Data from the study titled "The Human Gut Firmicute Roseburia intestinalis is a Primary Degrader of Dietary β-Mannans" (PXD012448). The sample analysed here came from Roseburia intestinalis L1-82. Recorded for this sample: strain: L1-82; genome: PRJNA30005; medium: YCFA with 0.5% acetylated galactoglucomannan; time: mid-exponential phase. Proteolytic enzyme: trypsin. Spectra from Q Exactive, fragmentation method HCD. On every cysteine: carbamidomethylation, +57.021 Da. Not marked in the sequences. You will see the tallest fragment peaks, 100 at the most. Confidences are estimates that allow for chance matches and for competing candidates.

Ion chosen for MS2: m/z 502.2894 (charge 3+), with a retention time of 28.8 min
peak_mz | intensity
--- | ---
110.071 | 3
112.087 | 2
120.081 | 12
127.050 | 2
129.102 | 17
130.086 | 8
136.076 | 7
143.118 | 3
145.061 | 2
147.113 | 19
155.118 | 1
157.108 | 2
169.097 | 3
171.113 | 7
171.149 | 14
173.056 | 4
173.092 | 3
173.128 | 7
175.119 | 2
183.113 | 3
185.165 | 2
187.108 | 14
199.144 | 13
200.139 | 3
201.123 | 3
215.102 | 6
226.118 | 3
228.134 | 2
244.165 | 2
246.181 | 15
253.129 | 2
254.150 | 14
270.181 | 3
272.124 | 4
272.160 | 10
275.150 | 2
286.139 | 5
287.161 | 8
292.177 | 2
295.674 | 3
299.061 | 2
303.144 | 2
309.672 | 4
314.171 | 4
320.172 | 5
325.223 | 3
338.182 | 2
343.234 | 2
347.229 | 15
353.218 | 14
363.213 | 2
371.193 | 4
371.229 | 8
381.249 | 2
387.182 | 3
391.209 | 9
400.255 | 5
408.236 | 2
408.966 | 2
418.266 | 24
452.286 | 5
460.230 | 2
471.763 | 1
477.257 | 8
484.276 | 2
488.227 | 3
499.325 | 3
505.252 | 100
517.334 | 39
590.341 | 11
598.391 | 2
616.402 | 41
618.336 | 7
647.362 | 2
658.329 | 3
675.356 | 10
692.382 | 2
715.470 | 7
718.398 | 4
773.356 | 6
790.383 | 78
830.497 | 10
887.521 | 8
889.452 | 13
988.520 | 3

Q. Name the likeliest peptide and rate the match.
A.
#1 RYANIGDVVVATVK (prob. 99%)

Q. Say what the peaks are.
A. 505.252 -> b4 | 790.383 -> b7 | 616.402 -> y6 | 517.334 -> y5 | 418.266 -> y4 | 147.113 -> y1 | 129.102 -> y1-H2O | 246.181 -> y2 | 347.229 -> y3 | 171.149 -> internal-VV-CO | 187.108 -> internal-DV-CO | 254.150 -> internal-VAT-H2O | 199.144 -> internal-VV | 889.452 -> b8 | 590.341 -> a5 | 272.160 -> internal-VAT | 830.497 -> y8 | 675.356 -> b6 | 391.209 -> b3 | 887.521 -> y9 | 371.229 -> internal-VVAT | 130.086 -> y1-NH3 | 477.257 -> a4 | 618.336 -> b5 | 171.113 -> internal-IG | 136.076 -> Y immonium | 715.470 -> y7 | 773.356 -> b7-NH3 | 215.102 -> internal-DV | 400.255 -> y4-H2O | 286.139 -> internal-IGD | 320.172 -> b2 | 272.124 -> internal-GDV | 314.171 -> internal-DVV | 371.193 -> internal-GDVV | 309.672 -> b5(2+) | 173.056 -> internal-GD | 201.123 -> y4-NH3(2+) | 988.520 -> b9 | 173.092 -> internal-AT | 270.181 -> internal-VVA | 387.182 -> b7-NH3(2+) | 488.227 -> b4-NH3 | 499.325 -> y5-H2O | 658.329 -> b6-NH3 | 143.118 -> internal-IG-CO | 200.139 -> internal-NI-CO | 112.087 -> R-NH3 immonium | 338.182 -> b6(2+) | 363.213 -> a3 | 598.391 -> y6-H2O | 228.134 -> internal-NI | 292.177 -> a2 | 253.129 -> b4(2+) | 647.362 -> a6 | 303.144 -> b2-NH3 | 145.061 -> internal-GD-CO

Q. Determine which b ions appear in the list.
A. b2, b3, b4, b5, b6, b7, b8 and b9.

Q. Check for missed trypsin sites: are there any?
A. 1; cleavage was missed after R1.